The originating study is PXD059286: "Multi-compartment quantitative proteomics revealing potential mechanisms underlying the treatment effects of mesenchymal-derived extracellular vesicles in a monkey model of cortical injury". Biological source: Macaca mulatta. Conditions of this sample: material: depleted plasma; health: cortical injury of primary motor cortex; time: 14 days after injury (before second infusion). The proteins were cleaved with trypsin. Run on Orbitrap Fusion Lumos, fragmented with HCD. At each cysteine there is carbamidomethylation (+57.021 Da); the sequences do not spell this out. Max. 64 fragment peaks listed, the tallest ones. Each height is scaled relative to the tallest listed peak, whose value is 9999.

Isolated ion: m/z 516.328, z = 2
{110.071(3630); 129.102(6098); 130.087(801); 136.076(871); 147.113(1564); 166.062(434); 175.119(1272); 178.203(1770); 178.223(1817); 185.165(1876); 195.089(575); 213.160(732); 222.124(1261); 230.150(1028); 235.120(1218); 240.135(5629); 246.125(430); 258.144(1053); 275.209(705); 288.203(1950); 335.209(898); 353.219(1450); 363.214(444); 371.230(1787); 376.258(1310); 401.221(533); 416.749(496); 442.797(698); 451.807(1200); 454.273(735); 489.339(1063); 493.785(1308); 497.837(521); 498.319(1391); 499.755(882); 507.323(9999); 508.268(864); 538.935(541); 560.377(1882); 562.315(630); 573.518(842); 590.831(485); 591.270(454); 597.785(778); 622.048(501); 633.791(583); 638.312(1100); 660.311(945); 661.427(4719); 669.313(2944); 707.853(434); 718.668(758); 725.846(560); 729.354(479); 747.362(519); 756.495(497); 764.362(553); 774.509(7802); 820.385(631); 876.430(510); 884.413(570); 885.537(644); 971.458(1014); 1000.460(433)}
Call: EKLTALTKK
How sure: 0.99
Mods: none
Chemical formula: C46H86N12O14
Theoretical neutral mass: 1030.6386 Da
Intensity explained: 55%
Observed mass: 1030.641 Da
Residues the ladder does not order: none
Peak labels: y1-H2O+ = 129.102, y1-NH3+ = 130.087, y1+ = 147.113, a2+ = 230.150, b2-H2O+ = 240.135, b2+ = 258.144, y2+ = 275.209, b3-H2O+ = 353.219, b3+ = 371.230, y3+ = 376.258, y8-H2O++ = 442.797, y8++ = 451.807, b4-H2O+ = 454.273, y4+ = 489.339, parent-H2O++ = 507.323, y5+ = 560.377, y6+ = 661.427, y7-H2O+ = 756.495, y7+ = 774.509, b8+ = 885.537